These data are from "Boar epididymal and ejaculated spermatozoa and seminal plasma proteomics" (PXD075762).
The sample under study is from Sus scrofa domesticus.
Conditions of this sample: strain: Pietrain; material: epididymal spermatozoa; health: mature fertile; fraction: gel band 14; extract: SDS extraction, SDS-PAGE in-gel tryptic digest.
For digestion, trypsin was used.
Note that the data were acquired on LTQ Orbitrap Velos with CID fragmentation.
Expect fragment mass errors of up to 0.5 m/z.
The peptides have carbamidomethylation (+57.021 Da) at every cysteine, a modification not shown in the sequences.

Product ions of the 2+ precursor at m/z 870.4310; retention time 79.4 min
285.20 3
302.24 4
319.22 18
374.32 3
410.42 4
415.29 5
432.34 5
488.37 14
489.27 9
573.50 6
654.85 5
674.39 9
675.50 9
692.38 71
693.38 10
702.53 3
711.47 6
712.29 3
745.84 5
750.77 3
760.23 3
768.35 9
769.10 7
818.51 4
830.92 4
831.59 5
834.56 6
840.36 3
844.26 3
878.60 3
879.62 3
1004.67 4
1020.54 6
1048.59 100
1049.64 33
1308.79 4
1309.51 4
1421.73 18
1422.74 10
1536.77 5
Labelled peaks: 319.22 = y(2) +NW; 432.34 = y(3) +L; 692.38 = y(5) +PY; 878.60 = y(6) +W; 410.42 = b(4); 674.39 = b(6) +YT; 1048.59 = b(9) +STW; 1308.79 = b(11) +PY; 654.85 = b(11)^2; 1421.73 = b(12) +L; 711.47 = b(12)^2; 768.35 = b(13)^2 +N; 302.24 = y(2)-NH3; 415.29 = y(3)-NH3; 675.50 = y(5)-NH3; 834.56 = a(8); 1020.54 = a(9); 693.38 = y(5) M+1; 1049.64 = b(9) M+1; 1422.74 = b(12) M+1
ID: RPGVYTSTWPYLNW, probability 99%
Theoretical neutral mass: 1738.8467 Da; Intensity explained: 78%; Bond coverage: 7 of 13; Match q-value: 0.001; Observed mass: 1738.847 Da; Specificity: one end was not made by the enzyme